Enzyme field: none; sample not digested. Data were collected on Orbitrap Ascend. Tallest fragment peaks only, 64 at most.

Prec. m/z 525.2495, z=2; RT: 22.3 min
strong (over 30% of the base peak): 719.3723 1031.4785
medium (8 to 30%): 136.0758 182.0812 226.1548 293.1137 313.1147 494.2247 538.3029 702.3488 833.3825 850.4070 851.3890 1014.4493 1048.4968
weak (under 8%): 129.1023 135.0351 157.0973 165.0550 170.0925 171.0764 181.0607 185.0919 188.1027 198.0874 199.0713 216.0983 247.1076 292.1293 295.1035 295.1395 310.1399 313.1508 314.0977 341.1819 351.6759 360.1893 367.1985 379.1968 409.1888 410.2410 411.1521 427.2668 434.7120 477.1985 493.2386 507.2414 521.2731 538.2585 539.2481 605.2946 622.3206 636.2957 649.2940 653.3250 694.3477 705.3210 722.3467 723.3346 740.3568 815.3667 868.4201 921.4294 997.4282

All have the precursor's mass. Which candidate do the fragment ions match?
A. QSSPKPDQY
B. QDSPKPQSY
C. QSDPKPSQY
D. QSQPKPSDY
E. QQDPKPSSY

C (QSDPKPSQY).

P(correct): 99%
Peak annotations:
immonium Y	136.08
internal-PS-CO	157.10
y1	182.08
internal-PS	185.09
a2	188.10
b2-H2O	198.09
b2-NH3	199.07
b2	216.10
internal-PK	226.15
y2-H2O	292.13
y2-NH3	293.11
internal-PSQ-H2O	295.14
y2	310.14
b3-H2O	313.11
internal-PSQ	313.15
b3-NH3	314.10
internal-DPK	341.18
y6-NH3 2+	351.68
y6 2+	360.19
y7-NH3 2+	409.19
internal-PKPS	410.24
b4-NH3	411.15
b8 2+	434.71
y4-NH3	477.20
y4	494.22
b5-H2O	538.26
b5-NH3	539.25
y5-NH3	605.29
y5	622.32
b6-NH3	636.30
b6	653.33
y6-NH3	702.35
y6	719.37
b7-H2O	722.35
b7-NH3	723.33
b7	740.36
b8-H2O	850.41
b8-NH3	851.39
b8	868.42
y8	921.43